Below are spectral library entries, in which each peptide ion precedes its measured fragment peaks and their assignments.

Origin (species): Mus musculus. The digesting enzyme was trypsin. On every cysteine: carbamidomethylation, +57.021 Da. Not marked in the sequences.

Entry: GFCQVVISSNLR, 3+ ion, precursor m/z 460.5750
(1008.515 : 12) (909.438 : 16) (788.463 : 10)[y7]
(780.404 : 12) (691.325 : 6)[b6] (689.393 : 75)[y6]
(679.350 : 7) (672.385 : 6) (635.376 : 19)
(592.256 : 23)[b5] (587.354 : 8) (576.311 : 100)[y5]
(575.227 : 7)[b5-NH3] (564.260 : 7)[a5] (547.237 : 10)
(542.295 : 7) (522.292 : 24) (504.762 : 11)
(493.184 : 10)[b4] (489.277 : 28)[y4] (446.221 : 6)
(440.231 : 6) (405.214 : 7) (402.246 : 10)[y3]
(388.162 : 10)[int CQV] (385.218 : 6)[y3-NH3] (365.128 : 13)[b3]
(353.218 : 5) (294.181 : 26) (289.095 : 25)
(288.203 : 7)[y2] (286.139 : 10) (274.122 : 8)
(272.171 : 14) (240.134 : 6) (229.118 : 9)
(205.097 : 9)[b2] (203.103 : 10) (201.124 : 15)
(199.180 : 7) (185.165 : 13) (185.092 : 6)
(178.064 : 7) (177.102 : 26)[a2] (175.119 : 20)[y1]
(175.107 : 18) (175.086 : 7) (173.128 : 19)
(171.113 : 11) (170.060 : 7) (159.091 : 10)
(159.076 : 6) (157.097 : 13) (147.113 : 22)
(143.118 : 27) (136.076 : 26) (133.043 : 16)[immonium C(cam)]
(130.086 : 47) (129.102 : 32) (127.050 : 9)
(120.081 : 60)[immonium F] (112.076 : 6) (110.072 : 16)
(101.071 : 7)[immonium Q]
Confidence: 99%

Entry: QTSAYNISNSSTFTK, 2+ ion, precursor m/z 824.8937
(1420.680 : 35) (1419.661 : 13)[y13] (1333.647 : 17)
(1262.614 : 38)[y11 13C] (1261.603 : 26)[y11] (1120.555 : 19)
(1098.536 : 50)[y10] (1007.475 : 69) (990.458 : 17)
(984.501 : 32)[y9] (893.432 : 31) (871.415 : 100)[y8]
(816.388 : 71) (815.885 : 20)[p-H2O++] (807.379 : 19)
(806.395 : 13) (784.380 : 24)[y7] (761.353 : 19)[b7-NH3]
(682.847 : 27) (670.339 : 20)[y6] (647.280 : 17)[b6-H2O]
(590.323 : 12) (583.308 : 20)[y5] (534.229 : 16)
(533.248 : 19) (530.223 : 28) (506.227 : 13)
(502.226 : 33) (496.276 : 16)[y4] (395.232 : 21)[y3]
(383.156 : 29) (371.154 : 55)[b4-NH3] (370.172 : 23)[b4-H2O]
(353.145 : 38) (352.161 : 14) (343.160 : 16)
(325.150 : 21) (300.119 : 14)[b3-NH3] (299.134 : 18)[b3-H2O]
(282.108 : 13) (278.114 : 14)[int YN] (248.160 : 28)[y2]
(245.128 : 12) (230.113 : 46)[b2] (217.133 : 15)
(217.083 : 12) (213.086 : 20)[b2-NH3] (212.103 : 32)[b2-H2O]
(204.087 : 54) (202.118 : 24)[a2] (186.076 : 12)
(185.092 : 36) (184.107 : 18) (175.118 : 18)
(168.065 : 19) (147.113 : 23)[y1] (140.070 : 26)
(138.055 : 39) (136.076 : 45)[immonium Y] (130.086 : 16)[y1-NH3]
(129.102 : 25)[y1-H2O] (126.055 : 35) (120.081 : 23)[immonium F]
(101.072 : 18)[a1]
Confidence: 99%

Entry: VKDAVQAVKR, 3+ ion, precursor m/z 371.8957
(886.510 : 8)[y8] (771.483 : 6)[y7] (700.445 : 8)[y6]
(657.346 : 4) (656.346 : 4) (630.288 : 4)
(601.377 : 30)[y5] (584.354 : 10)[y5-NH3] (577.306 : 5)
(519.291 : 10) (507.806 : 15)[y9++] (499.293 : 4)[y9-NH3++]
(488.258 : 12) (473.319 : 27)[y4] (457.742 : 5)
(443.758 : 19)[y8++] (414.235 : 5)[b4] (408.214 : 5)
(402.282 : 10)[y3] (386.245 : 8)[y7++] (385.720 : 9)
(365.543 : 10) (359.537 : 4) (356.070 : 38)
(350.727 : 6)[y6++] (337.847 : 6) (333.198 : 9)
(329.179 : 12) (328.677 : 8) (320.172 : 4)
(315.168 : 4)[int KDA] (303.213 : 13)[y2] (301.191 : 5)[y5++]
(292.680 : 8)[y5-NH3++] (292.187 : 4) (286.139 : 5)[int DAV]
(286.010 : 21) (285.133 : 4) (285.009 : 9)
(272.171 : 23) (258.144 : 4) (251.150 : 6)
(243.156 : 5) (228.133 : 5) (226.118 : 10)
(187.071 : 14) (185.091 : 5) (175.119 : 38)[y1]
(169.133 : 5) (166.060 : 4) (159.076 : 9)
(158.092 : 4)[y1-NH3] (147.113 : 7) (143.118 : 6)
(141.102 : 6) (140.070 : 6) (136.076 : 8)
(130.086 : 6) (129.102 : 100) (120.081 : 6)
(112.087 : 4)[immonium R-NH3] (110.071 : 41) (102.055 : 5)
(101.071 : 9)[immonium Q]
Confidence: 99%

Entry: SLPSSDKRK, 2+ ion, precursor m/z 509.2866
(871.381 : 7) (817.452 : 49)[y7] (720.389 : 13)
(689.357 : 14) (633.362 : 14)[y5] (590.212 : 6)
(500.236 : 9) (451.728 : 9) (431.307 : 19)[y3]
(409.229 : 100)[y7++] (400.223 : 13)[y7-H2O++] (365.707 : 6)
(360.702 : 7)[y6++] (345.182 : 14) (325.115 : 7)
(201.123 : 12)[b2] (173.129 : 56)[a2] (147.112 : 7)[y1]
(129.102 : 22)[y1-H2O] (123.375 : 7) (100.372 : 5)
Confidence: 98%